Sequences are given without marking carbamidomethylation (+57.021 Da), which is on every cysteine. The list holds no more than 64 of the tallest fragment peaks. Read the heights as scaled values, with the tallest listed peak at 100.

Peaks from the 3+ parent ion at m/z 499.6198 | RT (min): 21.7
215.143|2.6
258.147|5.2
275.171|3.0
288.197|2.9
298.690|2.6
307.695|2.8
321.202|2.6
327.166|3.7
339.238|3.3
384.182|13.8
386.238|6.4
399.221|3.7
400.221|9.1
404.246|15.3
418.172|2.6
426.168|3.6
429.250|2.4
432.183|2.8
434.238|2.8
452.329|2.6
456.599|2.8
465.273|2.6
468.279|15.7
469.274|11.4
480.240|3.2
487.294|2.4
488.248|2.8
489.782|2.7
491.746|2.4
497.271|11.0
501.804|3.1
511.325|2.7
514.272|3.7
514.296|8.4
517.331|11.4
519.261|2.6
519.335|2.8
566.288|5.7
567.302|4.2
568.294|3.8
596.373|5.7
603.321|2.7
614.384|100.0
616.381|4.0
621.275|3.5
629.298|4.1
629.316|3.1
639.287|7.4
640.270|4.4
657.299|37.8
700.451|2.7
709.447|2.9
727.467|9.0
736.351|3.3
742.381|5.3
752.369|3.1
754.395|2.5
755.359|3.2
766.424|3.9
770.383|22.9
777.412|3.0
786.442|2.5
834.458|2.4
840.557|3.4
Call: PQTGLCLLPLKEK (confidence 0.99)
Modifications: only the fixed ones; Formula: C67H117N17O19S; Theoretical neutral mass: 1495.8432 Da; Share of listed intensity explained: 68%; Protein: Plectin (PLEC, Q15149); Peptide ends: one end was not made by the enzyme; Order not shown by the fragments: P1-T3, K11-K13
Annotation: 614.38 -> y5, 657.30 -> b6, 770.38 -> b7, 468.28 -> int PLKE, 404.25 -> y3, 384.18 -> b4, 469.27 -> a5, 517.33 -> y4, 497.27 -> b5, 727.47 -> y6, 639.29 -> b6-H2O, 386.24 -> y3-H2O, 596.37 -> y5-H2O, 258.15 -> y2-H2O, 640.27 -> b6-NH3, 327.17 -> b3, 840.56 -> y7, 339.24 -> int PLK, 480.24 -> b5-NH3, 752.37 -> b7-H2O, 709.45 -> y6-H2O, 307.70 -> y5(2+), 298.69 -> y5-H2O(2+)

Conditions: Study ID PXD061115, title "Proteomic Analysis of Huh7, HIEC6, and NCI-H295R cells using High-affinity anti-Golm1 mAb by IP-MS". Sample from Homo sapiens. Conditions of this sample: strain: HIEC-6; treatment: control IgG pull-down; extract: immunoprecipitation. The digest was prepared with trypsin. MS instrument: Bruker Daltonics timsTOF series.